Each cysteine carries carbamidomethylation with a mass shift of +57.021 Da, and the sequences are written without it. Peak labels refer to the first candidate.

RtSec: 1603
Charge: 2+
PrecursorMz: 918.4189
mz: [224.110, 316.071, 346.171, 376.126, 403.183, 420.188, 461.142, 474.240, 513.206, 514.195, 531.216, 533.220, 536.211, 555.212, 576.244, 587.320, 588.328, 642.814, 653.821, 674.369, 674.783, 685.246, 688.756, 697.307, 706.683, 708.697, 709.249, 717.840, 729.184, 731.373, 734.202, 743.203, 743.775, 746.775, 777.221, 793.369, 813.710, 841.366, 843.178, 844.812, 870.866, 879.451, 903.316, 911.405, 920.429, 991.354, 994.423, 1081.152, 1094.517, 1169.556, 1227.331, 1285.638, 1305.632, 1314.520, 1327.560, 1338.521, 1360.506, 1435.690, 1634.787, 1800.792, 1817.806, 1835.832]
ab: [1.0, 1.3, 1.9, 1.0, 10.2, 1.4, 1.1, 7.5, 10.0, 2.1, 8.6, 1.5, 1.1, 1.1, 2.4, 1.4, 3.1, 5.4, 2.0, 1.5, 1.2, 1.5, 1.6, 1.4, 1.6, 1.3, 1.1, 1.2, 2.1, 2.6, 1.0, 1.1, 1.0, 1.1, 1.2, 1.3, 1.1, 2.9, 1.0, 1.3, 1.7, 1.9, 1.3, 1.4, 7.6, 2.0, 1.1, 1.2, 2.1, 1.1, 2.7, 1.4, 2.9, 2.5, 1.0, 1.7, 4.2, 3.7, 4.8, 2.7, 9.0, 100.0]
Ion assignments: 474.240 = y5+, 587.320 = y6+, 674.369 = y7+, 731.373 = y8+, 1094.517 = y11+, 1305.632 = y13+, 531.216 = b6+, 513.206 = b6-H2O+, 514.195 = b6-NH3+
Best hit: NSGSGQPNDTFGSLAGGNR 0.90
Formula: C73H114N26O30
Theoretical neutral mass: 1834.8194 Da
Precursor error: +2.1 ppm
Explained intensity: 15%
Taxon: Flavobacterium johnsoniae
Precursor neutral mass: 1834.823 Da
Cleavage: one end was not made by the enzyme
Order taken from the database: N1-Q6, P7-N8, D9-F11, A15-R19

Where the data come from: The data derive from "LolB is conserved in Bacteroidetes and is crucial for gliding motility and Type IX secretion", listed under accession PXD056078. Organism: Flavobacterium johnsoniae. The protease here was trypsin. The spectra were recorded on timsTOF Pro.